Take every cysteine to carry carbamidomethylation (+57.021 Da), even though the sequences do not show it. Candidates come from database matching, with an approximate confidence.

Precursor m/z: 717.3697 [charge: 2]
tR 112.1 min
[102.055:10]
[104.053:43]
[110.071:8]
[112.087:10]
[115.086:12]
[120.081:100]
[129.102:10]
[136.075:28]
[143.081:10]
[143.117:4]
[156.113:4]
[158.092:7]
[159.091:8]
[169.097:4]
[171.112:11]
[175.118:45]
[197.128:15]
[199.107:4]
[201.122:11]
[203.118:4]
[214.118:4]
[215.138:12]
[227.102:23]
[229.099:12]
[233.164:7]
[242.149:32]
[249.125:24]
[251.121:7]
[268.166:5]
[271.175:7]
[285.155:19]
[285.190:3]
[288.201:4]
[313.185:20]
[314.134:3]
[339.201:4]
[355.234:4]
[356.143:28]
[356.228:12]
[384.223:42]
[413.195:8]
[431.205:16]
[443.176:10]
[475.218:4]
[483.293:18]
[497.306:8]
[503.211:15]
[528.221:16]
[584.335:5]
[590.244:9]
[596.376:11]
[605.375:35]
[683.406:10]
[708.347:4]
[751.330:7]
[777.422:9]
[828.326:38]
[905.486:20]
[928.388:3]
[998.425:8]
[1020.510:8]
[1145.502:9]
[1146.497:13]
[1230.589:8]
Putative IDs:
* AAVAAVLSPEEFMV	almost certain
Modified residues: none | Precursor mass error: -1.6 ppm | Intensity explained: 45% | Bonds covered: 8 of 13 | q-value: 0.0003 | Cleavage: one end was not made by the enzyme
Peak assignments:
y2	249.125
y6	751.330
b2	143.081
b3	242.149
b4	313.185
b5	384.223
b6	483.293
b7	596.376
b8	683.406
a2	115.086
a4	285.190
a5	356.228
SPE internal	314.134
AAVL internal	355.234
PEE internal	356.143
SPEE internal	443.176
PEEF internal	503.211
imm E	102.055
imm M	104.053
imm F	120.081

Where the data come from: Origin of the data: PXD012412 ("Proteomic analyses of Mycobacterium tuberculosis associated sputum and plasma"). Species listed for the study: Mycobacterium tuberculosis and Homo sapiens. Sample conditions: extract: FASP tryptic digest. The protein sample was treated with trypsin for digestion. Acquisition: HCD on Q Exactive.